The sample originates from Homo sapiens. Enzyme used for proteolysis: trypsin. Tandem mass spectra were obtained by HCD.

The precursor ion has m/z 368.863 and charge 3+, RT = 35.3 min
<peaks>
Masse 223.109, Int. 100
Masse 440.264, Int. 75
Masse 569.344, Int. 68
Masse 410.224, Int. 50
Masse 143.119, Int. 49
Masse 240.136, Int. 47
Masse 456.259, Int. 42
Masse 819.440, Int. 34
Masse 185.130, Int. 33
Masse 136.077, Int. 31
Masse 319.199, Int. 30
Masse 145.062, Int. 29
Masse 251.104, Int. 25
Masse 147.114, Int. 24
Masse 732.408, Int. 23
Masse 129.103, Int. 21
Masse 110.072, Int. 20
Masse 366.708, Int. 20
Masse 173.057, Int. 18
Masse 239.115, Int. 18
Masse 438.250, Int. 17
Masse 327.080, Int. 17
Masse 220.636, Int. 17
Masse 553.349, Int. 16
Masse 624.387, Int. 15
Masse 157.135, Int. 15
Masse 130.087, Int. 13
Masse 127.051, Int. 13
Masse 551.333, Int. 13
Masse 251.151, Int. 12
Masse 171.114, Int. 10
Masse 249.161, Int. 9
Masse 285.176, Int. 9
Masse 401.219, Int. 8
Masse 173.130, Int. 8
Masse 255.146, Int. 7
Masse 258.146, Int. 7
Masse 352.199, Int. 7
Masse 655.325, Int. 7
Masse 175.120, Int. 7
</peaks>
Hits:
- N[Deamidated]GLSYLHTAK	99%
Molecular formula: C49H77N13O16
Explained intensity: 71%
Bond coverage: 7 of 9
Precursor neutral mass: 1103.567 Da
Residues whose order the peaks leave open: N1-G2, T8-A9
Peak identities: y1 = 147.11, y3 = 319.20, y4 = 456.26, y5 = 569.34, y5^2 = 285.18, y6 = 732.41, y6^2 = 366.71, y7 = 819.44, y7^2 = 410.22, b2 = 173.06, y1-H2O = 129.10, y1-NH3 = 130.09, y4-H2O = 438.25, y5-H2O = 551.33, y7-H2O^2 = 401.22, a2 = 145.06, a3 = 258.15, internal GL-CO = 143.12, internal GL = 171.11, internal SY-CO = 223.11, internal HT = 239.12, internal SY = 251.10, internal LH = 251.15, internal LHT = 352.20, immonium H = 110.07, immonium Y = 136.08